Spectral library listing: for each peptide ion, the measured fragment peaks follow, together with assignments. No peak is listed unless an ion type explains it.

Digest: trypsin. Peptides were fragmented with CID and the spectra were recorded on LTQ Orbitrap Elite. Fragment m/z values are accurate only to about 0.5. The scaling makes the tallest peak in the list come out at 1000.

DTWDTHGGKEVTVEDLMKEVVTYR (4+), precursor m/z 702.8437
(865.1,1000) "y(22) 3+"; (803.1,424) "y(21) 3+"; (792.2,293) "y(13) 2+"; (766.4,151) "y(6)"; (570.0,141) "y(9) 2+"; (836.1,135) "b(15) 2+"; (841.7,133) "y(14) 2+"; (685.3,120) "y(18) 3+"
(906.2,110) "y(15) 2+"; (731.1,109) "y(19) 3+"; (692.1,104) "y(11) 2+"; (741.6,101) "y(12) 2+"; (637.4,99) "y(5)"; (538.4,98) "y(4)"; (767.4,71) "y(6) iso1"; (627.5,71) "y(10) 2+"
(439.3,64) "y(3)"; (564.5,61) "b(10) 2+"; (894.6,58) "y(7)"
How sure: very strong